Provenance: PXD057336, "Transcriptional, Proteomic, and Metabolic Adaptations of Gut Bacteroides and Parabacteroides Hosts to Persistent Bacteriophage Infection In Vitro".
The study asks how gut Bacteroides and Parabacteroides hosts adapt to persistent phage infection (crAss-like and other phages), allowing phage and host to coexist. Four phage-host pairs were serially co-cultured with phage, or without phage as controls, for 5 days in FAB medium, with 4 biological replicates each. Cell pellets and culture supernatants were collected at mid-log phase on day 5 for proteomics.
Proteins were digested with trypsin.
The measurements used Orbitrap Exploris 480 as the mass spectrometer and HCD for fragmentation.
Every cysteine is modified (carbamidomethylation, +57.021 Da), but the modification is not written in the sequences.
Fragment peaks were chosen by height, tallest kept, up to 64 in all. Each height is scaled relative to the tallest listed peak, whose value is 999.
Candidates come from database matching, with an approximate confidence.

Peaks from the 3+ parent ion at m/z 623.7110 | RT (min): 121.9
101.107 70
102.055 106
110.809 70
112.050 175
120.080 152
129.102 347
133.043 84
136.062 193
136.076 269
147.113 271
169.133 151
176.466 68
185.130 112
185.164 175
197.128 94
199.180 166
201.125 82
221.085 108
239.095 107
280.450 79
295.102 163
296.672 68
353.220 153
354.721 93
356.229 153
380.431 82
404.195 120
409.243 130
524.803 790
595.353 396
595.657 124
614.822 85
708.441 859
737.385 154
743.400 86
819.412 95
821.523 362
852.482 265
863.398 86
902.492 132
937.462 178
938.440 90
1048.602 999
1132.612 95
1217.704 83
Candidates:
  KGAVPAALIPVSIKDYVK	0.90
Monoisotopic mass: 1868.1135 Da
Error: -1.3 ppm
Matched intensity: 66%
Bonds covered: 7 of 17
Protein match: Putative beta-lactamase-inhibitor-like PepSY-like domain-containing protein (DW712_03975, A0A412PG18)
Taxon: Bacteroides intestinalis
Observed mass: 1868.111 Da
Order not fixed by the main ion series: K1-V4, P5-A7, P10-V11, S12-D15, Y16-V17
Explained peaks:
| m/z | ion |
|---|---|
| 101.107 | a1+ |
| 120.080 | b3-H2O++ |
| 129.102 | y1-H2O+ |
| 136.076 | immonium Y |
| 147.113 | y1+ |
| 169.133 | int(VP-CO) |
| 185.130 | int(AL) |
| 197.128 | int(VP) |
| 201.125 | int(SI) |
| 353.220 | int(PAAL) |
| 354.721 | b8++ |
| 356.229 | b4+ |
| 409.243 | y3+ |
| 524.803 | y9++ |
| 595.353 | b7+ |
| 708.441 | b8+ |
| 821.523 | b9+ |
| 852.482 | y7+ |
| 1048.602 | y9+ |